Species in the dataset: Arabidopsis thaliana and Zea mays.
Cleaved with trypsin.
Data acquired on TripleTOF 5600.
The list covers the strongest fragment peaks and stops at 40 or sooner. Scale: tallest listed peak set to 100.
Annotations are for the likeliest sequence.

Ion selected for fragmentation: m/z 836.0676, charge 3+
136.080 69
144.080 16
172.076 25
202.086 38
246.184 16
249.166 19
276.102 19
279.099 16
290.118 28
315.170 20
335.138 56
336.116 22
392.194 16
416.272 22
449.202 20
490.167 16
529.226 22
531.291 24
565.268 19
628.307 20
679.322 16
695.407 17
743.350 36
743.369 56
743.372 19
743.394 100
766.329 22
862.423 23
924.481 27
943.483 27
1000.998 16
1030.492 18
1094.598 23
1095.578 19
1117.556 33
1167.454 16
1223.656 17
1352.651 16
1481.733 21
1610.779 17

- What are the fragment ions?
  246.184 [y2 +VK], 695.407 [y6], 924.481 [y8 +ND], 1094.598 [y10 +GL], 1223.656 [y11 +E], 1352.651 [y12 +E], 1481.733 [y13 +E], 1610.779 [y14 +E], 862.423 [y15²⁺ +I], 172.076 [b2 +NG], 335.138 [b3 +Y], 490.167 [b5-NH3], 766.329 [b7-NH3], 144.080 [a2], 336.116 [int(YGD)], 449.202 [int(GDYL)]

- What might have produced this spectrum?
    NGYGDYLIEEEEGLNDHNVVVK, probability 0.99